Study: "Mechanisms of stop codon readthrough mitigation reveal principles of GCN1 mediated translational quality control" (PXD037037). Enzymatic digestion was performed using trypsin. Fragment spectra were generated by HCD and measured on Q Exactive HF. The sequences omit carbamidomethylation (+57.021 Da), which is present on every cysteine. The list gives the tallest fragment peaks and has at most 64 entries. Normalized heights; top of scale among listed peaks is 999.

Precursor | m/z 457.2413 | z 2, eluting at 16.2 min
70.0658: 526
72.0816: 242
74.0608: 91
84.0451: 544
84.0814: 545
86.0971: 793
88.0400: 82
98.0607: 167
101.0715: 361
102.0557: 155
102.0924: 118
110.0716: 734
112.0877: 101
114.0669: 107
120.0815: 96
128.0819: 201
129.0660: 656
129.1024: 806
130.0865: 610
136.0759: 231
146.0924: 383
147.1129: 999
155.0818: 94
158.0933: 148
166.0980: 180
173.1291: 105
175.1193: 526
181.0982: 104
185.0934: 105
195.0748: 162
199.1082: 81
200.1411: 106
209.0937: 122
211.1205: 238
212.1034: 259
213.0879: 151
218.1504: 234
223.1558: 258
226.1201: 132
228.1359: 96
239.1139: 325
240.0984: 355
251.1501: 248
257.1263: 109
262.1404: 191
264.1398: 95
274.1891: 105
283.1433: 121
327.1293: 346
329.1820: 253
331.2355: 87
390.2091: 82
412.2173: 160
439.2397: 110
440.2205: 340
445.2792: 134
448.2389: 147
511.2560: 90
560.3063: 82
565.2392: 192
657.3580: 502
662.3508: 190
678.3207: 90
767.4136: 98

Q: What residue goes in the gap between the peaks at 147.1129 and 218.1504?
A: Peak-to-peak difference 71.0375; matches alanine (A), residue mass 71.0371.

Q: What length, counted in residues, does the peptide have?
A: Number of residues: 8.

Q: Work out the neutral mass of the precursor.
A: First m/z − 1.00728, then × 2: 912.468 Da.

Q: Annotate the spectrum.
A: 147.1129 -> y_1 | 129.1024 -> y_1-H2O | 86.0971 -> imm(L/I) | 130.0865 -> y_1-NH3 | 84.0814 -> imm(K-NH3) | 84.0451 -> imm(Q-NH3) | 70.0658 -> imm(P) | 657.3580 -> y_6 | 101.0715 -> a_1 | 240.0984 -> b_2-NH3 | 327.1293 -> int(PDN) | 239.1139 -> b_2-H2O | 329.1820 -> y_6²⁺ | 218.1504 -> y_2 | 565.2392 -> b_5-H2O | 448.2389 -> precursor-H2O²⁺ | 445.2792 -> y_4 | 257.1263 -> b_2 | 200.1411 -> y_2-H2O | 767.4136 -> y_7-H2O | 511.2560 -> int(PDNLA) | 678.3207 -> b_6-H2O | 331.2355 -> y_3 | 88.0400 -> imm(D) | 560.3063 -> y_5

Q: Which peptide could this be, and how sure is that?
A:
#1 QQPDNLAK, probability 0.99

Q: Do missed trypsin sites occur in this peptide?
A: No missed cleavages.

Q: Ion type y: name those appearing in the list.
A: y1, y2, y3, y4, y5 and y6.